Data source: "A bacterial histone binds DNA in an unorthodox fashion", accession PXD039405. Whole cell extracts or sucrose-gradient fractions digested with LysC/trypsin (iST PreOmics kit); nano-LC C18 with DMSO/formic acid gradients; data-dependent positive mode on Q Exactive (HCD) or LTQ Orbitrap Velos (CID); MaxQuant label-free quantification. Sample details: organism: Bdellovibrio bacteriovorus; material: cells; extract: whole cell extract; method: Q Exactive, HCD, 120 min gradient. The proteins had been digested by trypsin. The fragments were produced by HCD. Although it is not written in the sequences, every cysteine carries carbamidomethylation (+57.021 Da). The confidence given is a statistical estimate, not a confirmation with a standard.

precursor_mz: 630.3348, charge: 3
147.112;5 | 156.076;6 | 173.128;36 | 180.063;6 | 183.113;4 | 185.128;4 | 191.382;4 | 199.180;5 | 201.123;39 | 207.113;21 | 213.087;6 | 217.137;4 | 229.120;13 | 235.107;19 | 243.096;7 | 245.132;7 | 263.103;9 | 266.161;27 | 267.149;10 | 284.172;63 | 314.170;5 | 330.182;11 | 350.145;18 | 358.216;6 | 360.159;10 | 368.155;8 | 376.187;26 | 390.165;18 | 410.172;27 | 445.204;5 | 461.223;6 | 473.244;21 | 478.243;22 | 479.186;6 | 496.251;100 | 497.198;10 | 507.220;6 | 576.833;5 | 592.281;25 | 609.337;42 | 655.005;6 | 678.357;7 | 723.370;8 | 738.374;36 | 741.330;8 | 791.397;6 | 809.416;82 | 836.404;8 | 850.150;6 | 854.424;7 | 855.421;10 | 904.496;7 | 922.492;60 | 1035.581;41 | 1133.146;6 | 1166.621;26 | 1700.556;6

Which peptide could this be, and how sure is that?
ISFFDLMLLAELPDHK [almost certain, 99%]

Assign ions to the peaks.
{"147.112": "y(1)", "173.128": "a(2)", "183.113": "b(2)-H2O", "185.128": "internal-LA", "201.123": "b(2)", "207.113": "internal-SF-CO", "213.087": "internal-PD", "217.137": "internal-LM-CO", "229.120": "internal-DL", "235.107": "internal-SF", "245.132": "internal-LM", "263.103": "internal-FD", "266.161": "y(2)-H2O", "267.149": "y(2)-NH3", "284.172": "y(2)", "314.170": "internal-LAE", "330.182": "b(3)-H2O", "350.145": "internal-PDH", "358.216": "internal-LML", "360.159": "internal-DLM", "376.187": "internal-FDL", "410.172": "internal-FFD", "473.244": "internal-DLML", "478.243": "y(4)-H2O", "496.251": "y(4)", "592.281": "b(5)-H2O", "609.337": "y(5)", "723.370": "b(6)", "738.374": "y(6)", "791.397": "y(7)-H2O", "809.416": "y(7)", "836.404": "b(7)-H2O", "904.496": "y(8)-H2O", "922.492": "y(8)", "1035.581": "y(9)", "1166.621": "y(10)"}

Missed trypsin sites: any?
Count: 0.

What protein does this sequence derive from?
Putative transcriptional regulator (Bd1722, Q6MMB4, Bdellovibrio bacteriovorus), residues 9 to 24.

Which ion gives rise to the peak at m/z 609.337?
For m/z 609.337, the assignment is y(5): the last 5 residues (LPDHK), charge 1+.

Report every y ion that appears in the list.
y1, y2, y4, y5, y6, y7, y8, y9 and y10.